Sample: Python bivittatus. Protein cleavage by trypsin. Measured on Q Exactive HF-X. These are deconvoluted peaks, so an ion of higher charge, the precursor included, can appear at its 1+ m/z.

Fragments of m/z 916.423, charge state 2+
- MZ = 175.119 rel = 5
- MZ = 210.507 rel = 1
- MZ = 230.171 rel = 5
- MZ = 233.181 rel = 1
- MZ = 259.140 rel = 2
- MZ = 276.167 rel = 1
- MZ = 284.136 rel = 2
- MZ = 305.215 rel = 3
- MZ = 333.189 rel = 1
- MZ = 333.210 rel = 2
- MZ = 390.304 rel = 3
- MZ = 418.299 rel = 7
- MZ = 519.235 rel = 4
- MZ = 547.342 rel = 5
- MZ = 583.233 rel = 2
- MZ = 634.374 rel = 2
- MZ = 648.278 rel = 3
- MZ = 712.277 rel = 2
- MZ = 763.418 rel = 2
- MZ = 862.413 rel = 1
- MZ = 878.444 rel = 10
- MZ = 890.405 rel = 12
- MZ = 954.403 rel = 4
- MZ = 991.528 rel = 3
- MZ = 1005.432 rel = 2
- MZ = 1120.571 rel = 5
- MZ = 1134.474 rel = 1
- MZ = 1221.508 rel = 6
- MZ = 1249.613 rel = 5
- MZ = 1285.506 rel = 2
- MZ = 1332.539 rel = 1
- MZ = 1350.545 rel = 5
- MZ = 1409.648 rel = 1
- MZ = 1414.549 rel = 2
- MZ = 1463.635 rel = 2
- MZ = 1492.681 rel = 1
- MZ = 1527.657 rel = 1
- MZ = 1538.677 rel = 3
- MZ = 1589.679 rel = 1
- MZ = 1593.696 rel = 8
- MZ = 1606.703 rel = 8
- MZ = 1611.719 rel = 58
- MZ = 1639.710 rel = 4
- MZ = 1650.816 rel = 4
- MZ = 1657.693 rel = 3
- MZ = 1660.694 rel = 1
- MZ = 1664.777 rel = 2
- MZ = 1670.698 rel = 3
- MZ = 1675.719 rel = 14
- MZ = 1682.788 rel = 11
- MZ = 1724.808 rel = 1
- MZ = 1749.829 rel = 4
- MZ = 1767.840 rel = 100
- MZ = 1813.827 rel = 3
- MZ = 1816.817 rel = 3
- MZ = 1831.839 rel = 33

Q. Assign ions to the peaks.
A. 175.119 (y1 +R), 276.167 (y2 +T), 583.233 (y4 +C(cam)M(ox)), 712.277 (y5 +E), 954.403 (y7 +LE), 1285.506 (y10 +SED), 1414.549 (y11 +E), 418.299 (b1 +(tmtpro)-L), 547.342 (b2 +E), 634.374 (b3 +S), 763.418 (b4 +E), 878.444 (b5 +D), 991.528 (b6 +L), 1120.571 (b7 +E), 1249.613 (b8 +E), 1409.648 (b9 +C(cam)), 259.140 (y2-NH3), 519.235 (y4-CH4SO), 648.278 (y5-CH4SO), 890.405 (y7-CH4SO), 1005.432 (y8-CH4SO), 1134.474 (y9-CH4SO), 1221.508 (y10-CH4SO), 1350.545 (y11-CH4SO), 1492.681 (b10-CH4SO), 1538.677 (b10-H2O), 1639.710 (b11-H2O), 390.304 (a1), 1831.839 (p), 305.215 (tag ion)

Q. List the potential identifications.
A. (tmtpro)-LESEDLEEC(cam)M(ox)TR
Posterior probability: 0.99

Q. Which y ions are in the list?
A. y1, y2, y4, y5, y7, y10 and y11.

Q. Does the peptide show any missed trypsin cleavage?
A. None.

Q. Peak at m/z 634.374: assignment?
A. The m/z 634.374 peak is b3, meaning the first 3 residues (LES), charge 1+.

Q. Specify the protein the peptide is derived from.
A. NADH dehydrogenase [ubiquinone] iron-sulfur protein 5 (NDUFS5, A0A9F2WI30), residues 58 to 69.